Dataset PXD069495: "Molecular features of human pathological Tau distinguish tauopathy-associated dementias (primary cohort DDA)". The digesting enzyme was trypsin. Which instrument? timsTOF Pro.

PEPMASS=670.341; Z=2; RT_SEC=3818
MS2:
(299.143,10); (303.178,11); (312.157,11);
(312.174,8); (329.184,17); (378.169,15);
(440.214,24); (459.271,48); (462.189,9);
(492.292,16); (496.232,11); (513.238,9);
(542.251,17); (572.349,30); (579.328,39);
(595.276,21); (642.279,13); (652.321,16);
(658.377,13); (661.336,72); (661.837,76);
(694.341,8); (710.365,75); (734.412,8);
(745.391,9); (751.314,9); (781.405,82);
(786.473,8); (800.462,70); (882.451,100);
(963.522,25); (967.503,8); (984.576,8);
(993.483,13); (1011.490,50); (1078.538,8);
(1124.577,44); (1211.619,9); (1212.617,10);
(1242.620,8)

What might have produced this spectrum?
QSLETAMSFVAR (confidence 99%)

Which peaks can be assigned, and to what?
y8 882.45; y7 781.41; parent-17^2 661.84; y6 710.37; parent-18^2 661.34; y9 1011.49; y10 1124.58; y5 579.33; b4-18 440.21; b5-17 542.25; b3 329.18; y4 492.29; y9-18 993.48; b3-17 312.16; y11 M+1 1212.62; y11 1211.62

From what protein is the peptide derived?
Collagen alpha-3(VI) chain (COL6A3, P12111), residues 2485 to 2496.

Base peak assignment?
Peak at m/z 882.451, assigned y8: the last 8 residues (TAMSFVAR), charge 1+.

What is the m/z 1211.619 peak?
That peak, m/z 1211.619, is y11: the last 11 residues (SLETAMSFVAR), charge 1+.